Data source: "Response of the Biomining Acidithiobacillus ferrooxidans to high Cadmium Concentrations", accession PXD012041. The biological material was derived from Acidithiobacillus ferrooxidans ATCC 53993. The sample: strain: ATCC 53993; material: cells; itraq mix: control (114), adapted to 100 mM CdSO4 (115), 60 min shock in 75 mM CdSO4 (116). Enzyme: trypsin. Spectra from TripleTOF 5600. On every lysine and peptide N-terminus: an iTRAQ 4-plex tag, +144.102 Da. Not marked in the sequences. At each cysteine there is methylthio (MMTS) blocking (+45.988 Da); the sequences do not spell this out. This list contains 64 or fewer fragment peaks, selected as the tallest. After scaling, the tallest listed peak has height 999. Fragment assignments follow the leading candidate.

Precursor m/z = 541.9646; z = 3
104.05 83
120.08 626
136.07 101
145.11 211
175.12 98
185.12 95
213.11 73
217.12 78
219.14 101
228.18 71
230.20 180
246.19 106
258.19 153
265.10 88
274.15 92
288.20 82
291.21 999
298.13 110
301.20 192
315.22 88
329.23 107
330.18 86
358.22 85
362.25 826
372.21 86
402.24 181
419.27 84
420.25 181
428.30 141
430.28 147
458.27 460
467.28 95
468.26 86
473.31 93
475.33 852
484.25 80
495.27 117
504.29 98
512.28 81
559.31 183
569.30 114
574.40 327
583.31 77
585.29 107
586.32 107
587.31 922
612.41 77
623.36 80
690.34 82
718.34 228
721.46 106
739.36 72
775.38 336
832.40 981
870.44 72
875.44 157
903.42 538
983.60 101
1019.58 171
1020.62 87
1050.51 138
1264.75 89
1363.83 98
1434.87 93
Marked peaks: 104.05 -> imm(M); 120.08 -> imm(F); 145.11 -> whole tag; 230.20 -> a1; 258.19 -> b1; 291.21 -> y1; 329.23 -> b2; 362.25 -> y2; 430.28 -> a3; 458.27 -> b3; 475.33 -> y3; 569.30 -> b4-18; 574.40 -> y4; 587.31 -> b4; 718.34 -> b5; 721.46 -> y5; 775.38 -> b6; 832.40 -> b7; 875.44 -> a8; 903.42 -> b8; 1050.51 -> b9
Sequences that fit: {"LAEEMGGAFVLAK": "99%"}
Modified residues: only the fixed ones; Intensity explained: 66%; Cleavages seen: 12 of 12; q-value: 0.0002; From protein: Thioredoxin (trxA, A0A2W1KGI5); Location: 50-62; Organism: Acidithiobacillus ferrooxidans; Observed mass: 1622.872 Da; Residues whose order the peaks leave open: none